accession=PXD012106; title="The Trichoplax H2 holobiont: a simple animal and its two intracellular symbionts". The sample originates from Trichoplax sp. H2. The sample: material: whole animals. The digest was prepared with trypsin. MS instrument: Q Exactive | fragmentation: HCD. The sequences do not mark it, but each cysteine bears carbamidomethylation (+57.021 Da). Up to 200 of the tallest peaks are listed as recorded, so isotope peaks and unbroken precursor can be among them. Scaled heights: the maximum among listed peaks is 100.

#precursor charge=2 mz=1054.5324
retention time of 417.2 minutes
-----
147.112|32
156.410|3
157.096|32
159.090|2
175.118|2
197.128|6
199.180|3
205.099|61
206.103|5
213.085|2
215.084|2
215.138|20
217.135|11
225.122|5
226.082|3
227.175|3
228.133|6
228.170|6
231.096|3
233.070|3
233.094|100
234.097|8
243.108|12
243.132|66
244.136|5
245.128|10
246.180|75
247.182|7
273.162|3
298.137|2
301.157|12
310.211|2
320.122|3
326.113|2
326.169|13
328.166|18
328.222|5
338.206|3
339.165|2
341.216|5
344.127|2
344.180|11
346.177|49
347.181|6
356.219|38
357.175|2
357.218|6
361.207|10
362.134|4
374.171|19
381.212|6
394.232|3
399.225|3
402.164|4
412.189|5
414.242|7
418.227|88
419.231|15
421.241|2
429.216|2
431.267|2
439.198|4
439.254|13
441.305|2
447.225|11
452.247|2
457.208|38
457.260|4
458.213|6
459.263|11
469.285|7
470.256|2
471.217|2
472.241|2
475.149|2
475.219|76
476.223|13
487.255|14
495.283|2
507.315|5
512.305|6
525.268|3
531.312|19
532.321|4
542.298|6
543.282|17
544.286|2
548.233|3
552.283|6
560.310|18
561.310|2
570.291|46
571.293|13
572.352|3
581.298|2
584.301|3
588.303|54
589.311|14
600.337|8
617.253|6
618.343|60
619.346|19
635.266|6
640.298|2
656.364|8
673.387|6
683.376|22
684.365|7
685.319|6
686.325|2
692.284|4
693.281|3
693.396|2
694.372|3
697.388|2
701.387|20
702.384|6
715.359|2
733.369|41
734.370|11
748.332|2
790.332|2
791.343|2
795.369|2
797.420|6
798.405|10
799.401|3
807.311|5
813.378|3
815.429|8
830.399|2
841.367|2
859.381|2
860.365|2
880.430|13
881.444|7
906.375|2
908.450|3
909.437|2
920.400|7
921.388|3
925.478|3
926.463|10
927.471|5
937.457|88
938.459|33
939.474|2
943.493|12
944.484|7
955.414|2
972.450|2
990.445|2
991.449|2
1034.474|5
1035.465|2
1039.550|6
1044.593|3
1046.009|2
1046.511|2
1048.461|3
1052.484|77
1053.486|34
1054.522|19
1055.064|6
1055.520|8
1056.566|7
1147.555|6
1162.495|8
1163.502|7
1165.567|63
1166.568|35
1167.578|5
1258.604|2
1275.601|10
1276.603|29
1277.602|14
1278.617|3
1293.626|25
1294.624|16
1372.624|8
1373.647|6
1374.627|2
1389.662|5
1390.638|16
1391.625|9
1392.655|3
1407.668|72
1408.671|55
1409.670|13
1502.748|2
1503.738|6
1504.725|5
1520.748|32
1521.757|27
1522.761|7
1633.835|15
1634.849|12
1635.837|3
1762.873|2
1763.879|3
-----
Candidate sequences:
#1 TMLELLNQLDGFDSIGDVK, probability 0.99
Molecular formula: C92H150N22O32S; Error: -0.2 ppm; Explained intensity: 80%; Bond coverage: 17 of 18; Source protein: 26S proteasome regulatory chain 4 (TRIADDRAFT_36673, B3SAJ1); Neutral mass: 2107.050 Da; Order not fixed by the main ion series: T1-M2
Fragment ions: y1 (147.112), y2 (246.180), y3 (361.207), y4 (418.227), y5 (531.312), y6 (618.343), y7 (733.369), y8 (880.430), y9 (937.457), y10 (1052.484), y11 (1165.567), y12 (1293.626), y13 (1407.668), y14 (1520.748), y15 (1633.835), y16 (1762.873), b2 (233.094), b3 (346.177), b4 (475.219), b5 (588.303), b6 (701.387), b7 (815.429), b8 (943.493), b9 (1056.566), y2-18 (228.170), y3-17 (344.180), y6-18 (600.337), y7-18 (715.359), y10-18 (1034.474), y11-18 (1147.555), y12-17 (1276.603), y13-18 (1389.662), y13-17 (1390.638), y14-18 (1502.748), b2-18 (215.084), b3-18 (328.166), b4-18 (457.208), b5-18 (570.291), b6-18 (683.376), b7-18 (797.420), b7-17 (798.405), b8-18 (925.478), b8-17 (926.463), b9-17 (1039.550), a2 (205.099), a4 (447.225), a5 (560.310), a6 (673.387), parent-17^2+ (1046.009), parent^2+ (1054.522), internal LL-28 (199.180), internal LE-28 (215.138), internal ML-28 (217.135), internal LE-18 (225.122), internal LL (227.175), internal LN (228.133), internal NQ (243.108), internal LE (243.132), internal ML (245.128), internal DGF (320.122), internal LLN (341.216), internal QLD (357.175), internal MLE (374.171), internal ELLN (470.256), internal NQLD (471.217), internal MLEL (487.255), a2 M+1 (206.103), b2 M+1 (234.097), internal LE M+1 (244.136), y2 M+1 (247.182), b3 M+1 (347.181), y4 M+1 (419.231), b4-18 M+1 (458.213), b4 M+1 (476.223), y5 M+1 (532.321), a5 M+1 (561.310), b5-18 M+1 (571.293), b5 M+1 (589.311), y6 M+1 (619.346), b6 M+1 (702.384), y7 M+1 (734.370), b8-17 M+1 (927.471), y9 M+1 (938.459), parent-17^2+ M+1 (1046.511), y10 M+1 (1053.486), y11 M+1 (1166.568), y11 M+2 (1167.578), y12-17 M+1 (1277.602), y12 M+1 (1294.624), y13 M+1 (1408.671), y13 M+2 (1409.670), y14 M+1 (1521.757), y14 M+2 (1522.761), y15 M+1 (1634.849), y16 M+1 (1763.879)